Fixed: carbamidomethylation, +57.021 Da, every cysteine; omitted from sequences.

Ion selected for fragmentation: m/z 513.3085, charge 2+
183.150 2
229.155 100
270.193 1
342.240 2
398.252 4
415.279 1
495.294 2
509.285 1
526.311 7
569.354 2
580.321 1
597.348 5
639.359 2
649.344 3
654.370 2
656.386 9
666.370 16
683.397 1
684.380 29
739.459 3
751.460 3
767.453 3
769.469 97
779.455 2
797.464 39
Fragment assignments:
  229.16 y2 +PL
  342.24 y3 +L
  270.19 b2 +RL
  398.25 b3 +Q
  526.31 b4 +Q
  597.35 b5 +A
  684.38 b6 +S
  797.46 b7 +L
  509.29 b4-NH3
  580.32 b5-NH3
  666.37 b6-H2O
  779.46 b7-H2O
  569.35 a5
  656.39 a6
  769.47 a7
Proposed peptide: RLQQASLPL [very high]
Chemical formula: C45H80N14O13; Calculated monoisotopic mass: 1024.6029 Da; Precursor error: -0.5 ppm; Bond coverage: 6 of 8; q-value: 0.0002; Protein: Chymotrypsinogen A (P00766); Residues: 154-162; Organism: Bos taurus; Precursor neutral mass: 1024.602 Da; Cleavage: one end was not made by the enzyme; Residues whose order the peaks leave open: R1-L2, P8-L9

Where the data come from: The sample was prepared from Caenorhabditis elegans. Recorded for this sample: strain: syp-4::ha(ie29); gfp::cosa-1(meIs8); genotype: HA-tagged SYP-4, GFP-tagged COSA-1; material: meiotic nuclei from germline; time: young adult (48 hours after L1); medium: peptone-enriched nematode growth medium with E. coli OP50; treatment: bait: anti-HA antibody (SYP-4::HA); extract: anti-HA immunoprecipitation, in-gel digestion. The protein sample was treated with chymotrypsin for digestion.